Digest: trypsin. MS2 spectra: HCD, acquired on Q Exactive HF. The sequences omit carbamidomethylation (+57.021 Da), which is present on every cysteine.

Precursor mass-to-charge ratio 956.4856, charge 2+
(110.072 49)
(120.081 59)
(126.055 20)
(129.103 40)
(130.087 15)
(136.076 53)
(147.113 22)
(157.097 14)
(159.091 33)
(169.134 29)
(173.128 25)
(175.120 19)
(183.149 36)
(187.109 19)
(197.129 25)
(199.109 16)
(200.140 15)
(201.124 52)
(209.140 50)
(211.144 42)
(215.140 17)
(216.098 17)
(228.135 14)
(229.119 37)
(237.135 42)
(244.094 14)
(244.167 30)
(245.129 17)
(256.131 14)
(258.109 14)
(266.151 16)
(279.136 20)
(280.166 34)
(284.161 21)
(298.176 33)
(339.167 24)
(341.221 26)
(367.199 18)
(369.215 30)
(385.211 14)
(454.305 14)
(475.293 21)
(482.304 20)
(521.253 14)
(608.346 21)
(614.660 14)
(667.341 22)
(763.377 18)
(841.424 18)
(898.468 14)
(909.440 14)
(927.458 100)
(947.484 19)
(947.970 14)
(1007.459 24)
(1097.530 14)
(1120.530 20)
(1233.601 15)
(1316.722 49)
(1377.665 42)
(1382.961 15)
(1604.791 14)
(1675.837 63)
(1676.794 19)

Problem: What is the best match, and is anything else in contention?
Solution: HVANLGSLIEDIESQMR
Confidence: 0.99

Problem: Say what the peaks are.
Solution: 110.072: H immonium; 175.120: y1; 209.140: a2; 237.135: b2; 521.253: y4; 763.377: y6; 947.484: p-H2O 2+; 947.970: p-NH3 2+; 1007.459: y8; 1120.530: y9; 1233.601: y10; 1377.665: y12; 1604.791: y14; 1675.837: y15

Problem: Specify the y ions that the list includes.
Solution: y1, y4, y6, y8, y9, y10, y12, y14 and y15.

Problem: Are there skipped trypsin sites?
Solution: No missed cleavages.

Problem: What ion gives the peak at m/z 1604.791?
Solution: At m/z 1604.791 the ion is y14, which denotes the last 14 residues (NLGSLIEDIESQMR), charge 1+.